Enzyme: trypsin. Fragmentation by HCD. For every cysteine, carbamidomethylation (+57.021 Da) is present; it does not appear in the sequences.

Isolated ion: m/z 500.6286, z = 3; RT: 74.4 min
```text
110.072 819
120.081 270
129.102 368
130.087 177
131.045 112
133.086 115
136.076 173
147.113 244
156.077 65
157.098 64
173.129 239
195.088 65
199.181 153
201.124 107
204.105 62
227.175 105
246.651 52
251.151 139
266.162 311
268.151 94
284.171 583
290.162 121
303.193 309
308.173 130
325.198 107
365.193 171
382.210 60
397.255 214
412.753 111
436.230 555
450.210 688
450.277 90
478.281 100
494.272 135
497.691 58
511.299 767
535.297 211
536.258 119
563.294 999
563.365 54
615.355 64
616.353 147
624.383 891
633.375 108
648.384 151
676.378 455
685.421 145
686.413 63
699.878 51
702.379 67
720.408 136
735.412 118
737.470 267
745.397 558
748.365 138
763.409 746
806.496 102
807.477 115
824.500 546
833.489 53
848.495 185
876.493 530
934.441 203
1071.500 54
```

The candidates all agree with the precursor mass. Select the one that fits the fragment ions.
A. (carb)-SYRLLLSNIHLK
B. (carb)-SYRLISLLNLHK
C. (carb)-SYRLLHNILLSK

B, i.e. (carb)-SYRLISLLNLHK.

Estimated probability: 99%
Peak labels: immonium H at 110.07, y1-H2O+ at 129.10, y1-NH3+ at 130.09, b1+ at 131.05, immonium Y at 136.08, y1+ at 147.11, int(IS-CO) at 173.13, int(LI-CO) at 199.18, int(IS) at 201.12, int(LI) at 227.18, int(LH) at 251.15, y2-H2O+ at 266.16, y2+ at 284.17, int(NLH) at 365.19, b6++ at 382.21, y3+ at 397.26, y7++ at 412.75, b3+ at 450.21, int(LNLH) at 478.28, y4-NH3+ at 494.27, y4+ at 511.30, a4+ at 535.30, b4+ at 563.29, y5+ at 624.38, a5+ at 648.38, b5+ at 676.38, y11++ at 685.42, a6+ at 735.41, y6+ at 737.47, b6-H2O+ at 745.40, b6+ at 763.41, y7-H2O+ at 806.50, y7-NH3+ at 807.48, y7+ at 824.50, a7+ at 848.50, b7+ at 876.49
Further peaks fit a co-eluting peptide: HGLQPALLVHWAECLQK (4+, m/z 500.77): b2+ at 195.09, b3+ at 308.17, b4+ at 436.23, y6+ at 748.37, y7+ at 934.44, y8+ at 1071.50